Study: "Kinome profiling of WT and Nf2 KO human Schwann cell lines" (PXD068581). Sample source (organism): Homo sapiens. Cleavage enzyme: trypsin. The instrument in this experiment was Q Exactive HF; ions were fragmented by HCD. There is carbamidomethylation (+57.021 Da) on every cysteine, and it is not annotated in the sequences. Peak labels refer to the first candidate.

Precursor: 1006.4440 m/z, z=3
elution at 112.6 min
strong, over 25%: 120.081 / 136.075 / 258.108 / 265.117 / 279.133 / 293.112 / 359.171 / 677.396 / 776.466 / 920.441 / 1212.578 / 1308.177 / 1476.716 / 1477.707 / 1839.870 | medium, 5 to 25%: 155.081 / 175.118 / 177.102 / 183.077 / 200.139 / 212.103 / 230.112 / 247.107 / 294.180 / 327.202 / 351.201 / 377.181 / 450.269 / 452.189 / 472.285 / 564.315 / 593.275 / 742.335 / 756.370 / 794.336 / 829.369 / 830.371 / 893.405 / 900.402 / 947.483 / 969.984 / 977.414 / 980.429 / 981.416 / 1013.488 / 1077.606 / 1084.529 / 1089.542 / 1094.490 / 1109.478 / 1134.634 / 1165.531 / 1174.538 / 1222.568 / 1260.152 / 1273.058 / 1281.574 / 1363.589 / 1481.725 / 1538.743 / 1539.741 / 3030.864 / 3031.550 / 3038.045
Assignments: y6+ = 794.336, y7+ +V = 893.405, y8+ +S = 980.429, y9+ +E = 1109.478, y10+ +L = 1222.568, y22++ = 1281.574, b2+ +EY = 293.112, y22-NH3++ = 1273.058, a2+ = 265.117, Y immonium = 136.075
Sequences that fit: {"EYYSEADASHCIQQILESVNHCHLN": "very likely"}
Modified residues: only the fixed ones; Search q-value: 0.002; Protein match: Calcium/calmodulin-dependent protein kinase type II subunit delta (CAMK2D, Q13557); Location: 106-130; Residues the ladder does not order: E1-Y2, S4-I15, N20-N25